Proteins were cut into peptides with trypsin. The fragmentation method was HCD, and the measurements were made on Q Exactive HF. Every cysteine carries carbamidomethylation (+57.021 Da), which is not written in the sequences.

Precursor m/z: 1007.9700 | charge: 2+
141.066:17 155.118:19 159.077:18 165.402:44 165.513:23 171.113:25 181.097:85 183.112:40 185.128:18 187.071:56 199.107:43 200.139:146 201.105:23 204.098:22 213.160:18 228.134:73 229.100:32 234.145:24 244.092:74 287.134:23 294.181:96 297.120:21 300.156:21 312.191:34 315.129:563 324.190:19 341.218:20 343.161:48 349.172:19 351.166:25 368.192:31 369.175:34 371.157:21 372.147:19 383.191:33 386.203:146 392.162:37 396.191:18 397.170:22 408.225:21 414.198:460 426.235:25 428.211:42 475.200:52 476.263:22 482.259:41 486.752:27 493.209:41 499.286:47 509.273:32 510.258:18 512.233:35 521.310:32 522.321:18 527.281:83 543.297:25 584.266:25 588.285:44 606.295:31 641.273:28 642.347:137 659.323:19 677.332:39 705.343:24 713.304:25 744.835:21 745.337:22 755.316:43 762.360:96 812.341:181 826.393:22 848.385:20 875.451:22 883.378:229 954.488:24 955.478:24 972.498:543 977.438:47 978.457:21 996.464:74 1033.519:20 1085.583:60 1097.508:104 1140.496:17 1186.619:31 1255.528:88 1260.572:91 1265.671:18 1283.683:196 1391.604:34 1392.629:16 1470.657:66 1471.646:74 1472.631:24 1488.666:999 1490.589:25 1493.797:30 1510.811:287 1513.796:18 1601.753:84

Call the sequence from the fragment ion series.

The precursor, m/z 1007.9700 with charge state 2+, has neutral mass 2013.925 Da.

From a start of water plus a proton (19.018), the y ions read from the C-terminal end:
y2 234.145: +215.127 = a gap that may be K + S (this step gives no order)
y3 349.172: +115.027 = D
y4 512.233: +163.061 = Y
y5 641.273: +129.040 = E
y6 755.316: +114.043 = N
y7 812.341: +57.025 = G
y8 883.378: +71.037 = A
y9 996.464: +113.086 = L/I
y10 1097.508: +101.044 = T
y11 1260.572: +163.064 = Y
y12 1391.604: +131.032 = M
y13 1488.666: +97.062 = P
y14 1601.753: +113.087 = L/I
Step from the last y ion to MH+: 413.18 = an unread stretch

From the N-terminus, the b series, with one proton (1.007) as its origin:
b? 187.071: +186.064 = a gap that may be W, or A + D, or E + G (this step gives no order)
b? 315.129: +128.058 = Q
b? 414.198: +99.069 = V
b? 527.281: +113.083 = L/I

Sequence with mass gaps: [gap 186.064]QVLPMYTLAGNEYD[gap 215.127]. L = Leu or Ile.

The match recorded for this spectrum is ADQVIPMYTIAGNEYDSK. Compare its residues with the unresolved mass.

186.064 = AD (calculated 186.064)
215.127 = SK (calculated 215.127)
Its calculated mass is 2013.935 Da, and the precursor gives 2013.925.

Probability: 99%
Peak identities: 159.08 = a2+, 185.13 = int. IA, 187.07 = b2+, 200.14 = int. QV-CO, 201.11 = int. PM-CO, 213.16 = int. VI, 228.13 = int. QV, 229.10 = int. PM, 234.15 = y2+, 244.09 = int. DQ, 287.13 = a3+, 297.12 = b3-H2O+, 315.13 = b3+, 341.22 = int. QVI, 343.16 = int. DQV, 349.17 = y3+, 386.20 = a4+, 392.16 = int. PMY, 396.19 = b4-H2O+, 397.17 = b4-NH3+, 414.20 = b4+, 493.21 = int. PMYT, 499.29 = a5+, 509.27 = b5-H2O+, 510.26 = b5-NH3+, 512.23 = y4+, 527.28 = b5+, 606.30 = int. PMYTI, 641.27 = y5+, 677.33 = int. PMYTIA, 744.84 = y13++, 745.34 = y13++ isotope, 755.32 = y6+, 812.34 = y7+, 883.38 = y8+, 978.46 = y9-H2O+, 996.46 = y9+, 1097.51 = y10+, 1260.57 = y11+, 1391.60 = y12+, 1470.66 = y13-H2O+, 1471.65 = y13-NH3+, 1488.67 = y13+, 1601.75 = y14+